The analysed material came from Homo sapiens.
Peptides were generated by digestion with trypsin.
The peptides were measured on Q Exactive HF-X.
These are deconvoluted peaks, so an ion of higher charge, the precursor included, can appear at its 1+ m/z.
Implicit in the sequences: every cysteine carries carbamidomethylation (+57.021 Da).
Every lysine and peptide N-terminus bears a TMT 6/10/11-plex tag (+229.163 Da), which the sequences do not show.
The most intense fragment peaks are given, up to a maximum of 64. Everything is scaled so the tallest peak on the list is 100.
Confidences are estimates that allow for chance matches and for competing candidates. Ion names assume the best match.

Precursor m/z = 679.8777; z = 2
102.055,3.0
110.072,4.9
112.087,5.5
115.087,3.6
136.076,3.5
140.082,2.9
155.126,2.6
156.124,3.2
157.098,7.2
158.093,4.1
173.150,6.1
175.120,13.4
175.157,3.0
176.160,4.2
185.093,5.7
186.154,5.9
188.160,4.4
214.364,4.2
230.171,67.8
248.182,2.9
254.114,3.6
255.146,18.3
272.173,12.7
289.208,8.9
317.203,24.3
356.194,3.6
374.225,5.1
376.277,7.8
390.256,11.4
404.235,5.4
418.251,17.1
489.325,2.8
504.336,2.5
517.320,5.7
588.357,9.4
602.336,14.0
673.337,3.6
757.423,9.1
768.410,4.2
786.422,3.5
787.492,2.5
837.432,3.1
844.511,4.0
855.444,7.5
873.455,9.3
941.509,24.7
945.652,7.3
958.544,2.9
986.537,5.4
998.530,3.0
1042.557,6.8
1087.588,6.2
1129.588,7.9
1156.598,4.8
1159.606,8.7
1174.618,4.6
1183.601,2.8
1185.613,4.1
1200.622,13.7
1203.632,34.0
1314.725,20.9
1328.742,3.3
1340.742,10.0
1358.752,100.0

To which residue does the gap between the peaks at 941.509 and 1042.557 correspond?
A gap of 101.048 fits threonine (T), residue mass 101.048.

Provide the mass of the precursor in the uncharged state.
The calculation (m/z − 1.00728) × 2 returns 1357.741 Da.

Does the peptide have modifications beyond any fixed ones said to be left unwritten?
Modifications to report: none.

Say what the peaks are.
175.120 [y1], 272.173 [y2], 757.423 [y7], 941.509 [y9], 1042.557 [y10], 317.203 [b1], 418.251 [b2], 602.336 [b4], 786.422 [b6], 873.455 [b7], 986.537 [b8], 1087.588 [b9], 158.093 [y1-NH3], 255.146 [y2-NH3], 356.194 [y3-NH3], 768.410 [b6-H2O], 855.444 [b7-H2O], 289.208 [a1], 390.256 [a2], 958.544 [a8], 1358.752 [prec], 112.087 [Imm-R-NH3], 230.171 [whole tag]

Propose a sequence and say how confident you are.
STPSPSSLTPR, 0.99

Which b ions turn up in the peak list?
b1, b2, b4, b6, b7, b8 and b9.

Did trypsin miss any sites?
There are none.